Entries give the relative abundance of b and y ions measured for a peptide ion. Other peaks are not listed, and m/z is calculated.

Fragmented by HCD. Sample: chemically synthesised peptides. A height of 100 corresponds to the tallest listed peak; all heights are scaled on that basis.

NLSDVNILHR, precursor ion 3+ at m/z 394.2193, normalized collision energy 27
156.593;3 y2^2
175.119;30 y1
213.135;7 y3^2
228.134;21 b2
269.677;7 y4^2
312.178;69 y2
315.166;1 b3
326.698;26 y5^2
376.232;32 y6^2
425.262;100 y3
430.193;4 b4
433.746;17 y7^2
477.262;55 y8^2
529.262;9 b5
533.804;4 y9^2
538.346;36 y4
643.305;2 b6
652.389;64 y5
751.457;16 y6
866.484;6 y7
953.516;3 y8

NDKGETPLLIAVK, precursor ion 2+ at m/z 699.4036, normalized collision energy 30
147.113;33 y1
230.077;14 b2
246.181;25 y2
317.218;36 y3
358.172;10 b3
371.672;2 b7^2
415.194;12 b4
428.214;6 b8^2
430.302;17 y4
484.756;22 b9^2
541.298;20 b10^2
543.386;8 y5
544.236;15 b5
576.817;8 b11^2
584.869;59 y11^2
626.351;2 b12^2
642.382;15 y12^2
645.284;15 b6
656.471;2 y6
753.523;39 y7
854.571;29 y8
855.421;14 b8
968.505;31 b9
983.614;16 y9
1040.635;100 y10
1081.589;13 b10
1152.626;14 b11
1168.730;9 y11
1251.694;6 b12

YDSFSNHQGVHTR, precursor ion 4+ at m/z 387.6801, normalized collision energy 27
175.119;10 y1
207.116;75 y3^2
256.651;1 y4^2
276.167;16 y2
278.816;4 y7^3
279.098;15 b2
285.161;3 y5^2
316.830;2 y8^3
345.841;13 y9^3
349.191;1 y6^2
366.130;1 b3
394.864;24 y10^3
413.226;34 y3
417.720;43 y7^2
423.874;18 y11^3
462.217;8 y12^3
474.742;19 y8^2
512.294;5 y4
518.258;100 y9^2
569.315;36 y5
591.792;54 y10^2
635.308;6 y11^2
697.374;26 y6
834.433;5 y7
948.476;1 y8

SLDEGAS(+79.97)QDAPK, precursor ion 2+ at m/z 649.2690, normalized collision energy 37
147.113;26 y1
201.123;80 b2
244.166;100 y2
315.203;46 y3
316.150;42 b3
430.230;24 y4
558.288;16 y5
725.287;8 y6
853.345;12 y8

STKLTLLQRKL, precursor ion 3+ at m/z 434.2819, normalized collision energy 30
132.102;4 y1
189.087;17 b2
260.197;3 y2
272.682;4 y4^2
329.224;22 y5^2
385.766;15 y6^2
416.298;13 y3
430.266;12 b4
436.290;22 y7^2
492.832;51 y8^2
521.324;4 b9^2
531.314;30 b5
544.357;100 y4
556.879;72 y9^2
585.372;5 b10^2
607.403;13 y10^2
644.398;27 b6
657.441;60 y5
770.525;13 y6
871.572;24 y7
984.656;11 y8

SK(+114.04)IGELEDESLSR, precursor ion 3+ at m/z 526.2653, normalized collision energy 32
175.119;10 y1
231.637;2 y4^2
262.151;26 y2
330.177;14 b2
353.672;2 y6^2
375.235;21 y3
443.261;18 b3
462.267;76 y4
500.283;3 b4
591.310;42 y5
629.325;47 b5
706.337;100 y6
742.409;31 b6
835.379;36 y7
871.452;5 b7
948.463;6 y8
986.479;6 b8
1134.527;3 y10

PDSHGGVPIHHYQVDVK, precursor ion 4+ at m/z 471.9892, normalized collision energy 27
147.113;26 y1
213.087;5 b2
219.093;14 b4^2
246.181;100 y2
247.603;7 b5^2
276.114;23 b6^2
325.648;25 b7^2
333.167;2 b10^3
361.208;4 y3
374.175;12 b8^2
378.853;5 b11^3
380.205;4 y9^3
412.556;25 y10^3
437.178;5 b4
444.732;23 y7^2
460.277;2 y4
475.893;21 b13^3
499.246;11 b10^2
508.916;4 b14^3
513.262;19 y8^2
529.279;5 y14^3
547.259;72 b15^3
551.221;19 b6
558.290;5 y15^3
567.776;7 b11^2
569.804;4 y9^2
588.335;5 y5
596.632;21 y16^3
618.330;68 y10^2
649.307;7 b12^2
650.289;26 b7
696.375;4 y12^2
713.337;18 b13^2
724.886;11 y13^2
751.398;14 y6
762.871;5 b14^2
820.384;12 b15^2
860.426;7 b9
888.457;9 y7
997.485;2 b10
1025.516;4 y8

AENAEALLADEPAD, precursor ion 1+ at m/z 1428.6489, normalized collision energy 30
201.087;20 b2
302.135;99 y3
315.130;56 b3
386.167;79 b4
515.210;43 b5
586.247;100 b6
699.331;94 b7
812.415;55 b8

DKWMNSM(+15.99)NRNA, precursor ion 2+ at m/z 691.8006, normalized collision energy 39
244.129;100 b2
360.199;13 y3
430.208;72 b3
474.242;28 y4
561.249;15 b4
590.255;7 b9^2
621.277;9 y5
708.309;26 y6
822.352;39 y7
953.393;48 y8
1139.472;17 y9

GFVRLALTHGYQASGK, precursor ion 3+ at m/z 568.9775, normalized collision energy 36
147.113;69 y1
204.134;45 y2
205.097;9 b2
291.166;42 y3
362.203;33 y4
424.206;46 y8^2
460.267;8 b4
490.262;9 y5
498.293;22 b9^2
526.804;86 b10^2
573.351;6 b5
608.335;33 b11^2
644.388;42 b6
653.325;33 y6
672.365;65 b12^2
707.883;18 b13^2
710.347;100 y7
751.399;9 b14^2
757.472;56 b7
847.406;41 y8
858.520;84 b8
995.578;10 b9
1215.663;8 b11